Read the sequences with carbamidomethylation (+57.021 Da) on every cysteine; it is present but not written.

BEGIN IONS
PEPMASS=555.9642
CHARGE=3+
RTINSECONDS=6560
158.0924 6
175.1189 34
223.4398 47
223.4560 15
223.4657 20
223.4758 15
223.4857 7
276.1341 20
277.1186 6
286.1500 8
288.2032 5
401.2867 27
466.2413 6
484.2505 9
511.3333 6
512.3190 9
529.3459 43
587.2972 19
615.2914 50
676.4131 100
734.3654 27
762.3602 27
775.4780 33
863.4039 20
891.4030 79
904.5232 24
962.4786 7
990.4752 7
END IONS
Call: ERPTMFEVFQLLR [confident, 99%]
PTMs: none | Precursor error: -0.0 ppm | Intensity explained: 85% | Bonds covered: 10 of 12 | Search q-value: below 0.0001 | From protein: Inactive receptor kinase At1g27190 family (KK1_018727, A0A151TAQ0) | Residues: 541-553 | Organism: Cajanus cajan | Observed mass: 1664.871 Da
Identified fragments:
mz,ion
175.1189,y1
288.2032,y2
401.2867,y3
529.3459,y4
676.4131,y5
775.4780,y6
904.5232,y7
286.1500,b2
484.2505,b4
615.2914,b5
762.3602,b6
891.4030,b7
990.4752,b8
158.0924,y1-17
511.3333,y4-18
512.3190,y4-17
466.2413,b4-18
587.2972,a5
734.3654,a6
863.4039,a7
962.4786,a8
276.1341,FQ internal
277.1186,FE internal

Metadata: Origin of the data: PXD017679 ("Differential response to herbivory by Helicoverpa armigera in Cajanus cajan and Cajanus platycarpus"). The sample was obtained from Cajanus cajan. Proteins were digested with trypsin. Spectra from Q Exactive HF.